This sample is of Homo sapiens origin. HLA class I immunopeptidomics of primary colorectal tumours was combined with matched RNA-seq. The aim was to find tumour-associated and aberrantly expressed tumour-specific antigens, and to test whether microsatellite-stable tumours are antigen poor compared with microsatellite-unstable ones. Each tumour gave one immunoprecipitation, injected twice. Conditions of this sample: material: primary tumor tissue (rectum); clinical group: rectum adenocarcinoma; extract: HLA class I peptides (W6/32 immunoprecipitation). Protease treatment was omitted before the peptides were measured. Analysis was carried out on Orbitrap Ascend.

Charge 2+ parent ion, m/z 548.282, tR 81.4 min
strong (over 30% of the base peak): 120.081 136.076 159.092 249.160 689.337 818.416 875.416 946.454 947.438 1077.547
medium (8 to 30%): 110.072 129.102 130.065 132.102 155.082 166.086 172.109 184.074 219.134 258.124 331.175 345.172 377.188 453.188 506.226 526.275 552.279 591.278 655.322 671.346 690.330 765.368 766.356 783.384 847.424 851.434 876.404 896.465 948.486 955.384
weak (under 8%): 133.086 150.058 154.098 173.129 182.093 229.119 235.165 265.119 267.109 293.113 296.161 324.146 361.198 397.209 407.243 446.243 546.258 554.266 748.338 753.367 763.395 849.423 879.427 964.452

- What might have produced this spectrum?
  1. QALQEHWAL: 0.99

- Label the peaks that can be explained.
  Imm-H 110.072
y1 132.102
Imm-W 159.092
a2 172.109
b2-H2O 182.093
b3-NH3 296.161
b6-H2O 2+ 345.172
internal-EHW 453.188
y4 526.275
b5-H2O 552.279
y5 655.322
b6-H2O 689.337
b6-NH3 690.330
y6-H2O 765.368
y6-NH3 766.356
y6 783.384
b7-H2O 875.416
b7-NH3 876.404
y7-NH3 879.427
y7 896.465
b8-H2O 946.454
b8-NH3 947.438
b8 964.452

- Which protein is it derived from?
  E3 ubiquitin-protein ligase RNF8 (RNF8, O76064), residues 342 to 350.

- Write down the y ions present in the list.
  y1, y4, y5, y6 and y7.

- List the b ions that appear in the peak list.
  b8.